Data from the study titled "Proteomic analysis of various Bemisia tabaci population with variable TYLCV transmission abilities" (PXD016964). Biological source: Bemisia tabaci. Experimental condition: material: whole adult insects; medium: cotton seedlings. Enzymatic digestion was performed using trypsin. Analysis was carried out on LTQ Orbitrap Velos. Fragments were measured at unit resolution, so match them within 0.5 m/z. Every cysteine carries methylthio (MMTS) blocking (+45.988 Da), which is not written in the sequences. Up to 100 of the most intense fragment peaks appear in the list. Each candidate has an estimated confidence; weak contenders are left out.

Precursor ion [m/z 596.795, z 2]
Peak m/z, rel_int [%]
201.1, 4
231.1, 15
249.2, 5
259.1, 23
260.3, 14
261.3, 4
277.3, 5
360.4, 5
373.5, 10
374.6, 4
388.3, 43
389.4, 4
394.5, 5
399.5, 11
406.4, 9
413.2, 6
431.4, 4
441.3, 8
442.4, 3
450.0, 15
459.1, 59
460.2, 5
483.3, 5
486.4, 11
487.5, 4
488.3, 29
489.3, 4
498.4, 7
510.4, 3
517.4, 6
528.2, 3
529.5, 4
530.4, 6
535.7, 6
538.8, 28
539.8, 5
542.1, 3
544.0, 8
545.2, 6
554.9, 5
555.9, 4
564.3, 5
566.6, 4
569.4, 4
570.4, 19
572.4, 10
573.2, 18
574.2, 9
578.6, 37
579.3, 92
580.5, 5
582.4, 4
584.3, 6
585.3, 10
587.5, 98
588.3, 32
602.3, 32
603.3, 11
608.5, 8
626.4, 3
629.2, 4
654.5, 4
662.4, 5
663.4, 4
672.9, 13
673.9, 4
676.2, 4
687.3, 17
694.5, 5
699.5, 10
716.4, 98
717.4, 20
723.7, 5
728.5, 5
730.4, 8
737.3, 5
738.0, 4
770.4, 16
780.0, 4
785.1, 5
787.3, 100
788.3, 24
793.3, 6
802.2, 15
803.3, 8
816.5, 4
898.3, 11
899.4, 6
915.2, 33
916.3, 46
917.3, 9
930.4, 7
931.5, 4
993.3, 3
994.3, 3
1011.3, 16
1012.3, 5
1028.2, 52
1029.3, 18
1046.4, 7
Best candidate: EFEANNDLLK 99%
Calculated monoisotopic mass: 1191.5772 Da; Explained intensity: 45%; Bonds covered: 6 of 9; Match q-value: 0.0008; Measured neutral mass: 1191.575 Da; Stretches of unproven order: E1-F2, D7-L9
Explained peaks: y7 (787.3), y6 (716.4), p-H2O++ (587.5), b4-H2O (459.1), y8 (916.3), y5 (602.3), y4 (488.3), y7 isotope (788.3), b2-H2O (259.1), y6 isotope (717.4), b5-H2O (573.2), b6-H2O (687.3), y7-NH3 (770.4), b7-H2O (802.2), y5 isotope (603.3), y5-NH3 (585.3), y8 isotope (917.3), b9 (1046.4), y5-H2O (584.3), b4-H2O isotope (460.2), y4 isotope (489.3)